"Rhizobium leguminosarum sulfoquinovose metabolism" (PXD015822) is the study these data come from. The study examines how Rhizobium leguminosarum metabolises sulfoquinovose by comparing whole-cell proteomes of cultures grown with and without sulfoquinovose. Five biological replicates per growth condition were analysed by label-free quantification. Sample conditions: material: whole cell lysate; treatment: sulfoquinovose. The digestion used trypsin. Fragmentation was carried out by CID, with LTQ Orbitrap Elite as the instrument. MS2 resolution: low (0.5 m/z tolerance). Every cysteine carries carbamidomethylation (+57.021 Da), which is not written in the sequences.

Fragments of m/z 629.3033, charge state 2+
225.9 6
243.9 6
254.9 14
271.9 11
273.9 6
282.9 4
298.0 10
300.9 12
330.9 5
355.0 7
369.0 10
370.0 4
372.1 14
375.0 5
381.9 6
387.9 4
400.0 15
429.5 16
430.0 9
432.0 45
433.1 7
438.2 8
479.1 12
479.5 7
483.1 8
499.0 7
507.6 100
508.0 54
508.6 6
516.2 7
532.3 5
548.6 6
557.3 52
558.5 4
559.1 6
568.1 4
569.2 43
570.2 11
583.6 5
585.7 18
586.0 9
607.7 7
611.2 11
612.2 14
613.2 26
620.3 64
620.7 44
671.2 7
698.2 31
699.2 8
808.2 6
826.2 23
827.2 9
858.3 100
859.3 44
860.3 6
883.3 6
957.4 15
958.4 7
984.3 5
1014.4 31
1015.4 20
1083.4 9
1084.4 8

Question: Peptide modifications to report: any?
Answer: No, there is none to report.

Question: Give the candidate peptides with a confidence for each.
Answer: SGVGVCEHGTVR
Estimated confidence: confident, 99%

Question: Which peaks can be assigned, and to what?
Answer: y2 at 273.9; y3 at 375.0; y4 at 432.0; y5 at 569.2; y6 at 698.2; y7 at 858.3; y7(2+) at 429.5; y8 at 957.4; y8(2+) at 479.1; y9 at 1014.4; y9(2+) at 507.6; y10(2+) at 557.3; y11(2+) at 585.7; b3 at 243.9; b4 at 300.9; b5 at 400.0; b8 at 826.2; b9 at 883.3; b10 at 984.3; b11 at 1083.4; b4-H2O at 282.9; b7-H2O at 671.2; b8-H2O at 808.2; a5 at 372.1; precursor-H2O(2+) at 620.3; y4+i at 433.1; y5+i at 570.2; y6+i at 699.2; b8+i at 827.2; y7+i at 859.3; y8+i at 958.4; y9+i at 1015.4; b11+i at 1084.4

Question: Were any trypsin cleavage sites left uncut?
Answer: It has none.

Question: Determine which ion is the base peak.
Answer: The ion y7 accounts for m/z 858.3: the last 7 residues (CEHGTVR), charge 1+.

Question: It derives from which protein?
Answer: Phosphodiester glycosidase domain-containing protein (HLI17_13165, A0A7Y2R4I7, Rhizobium laguerreae), residues 186 to 197.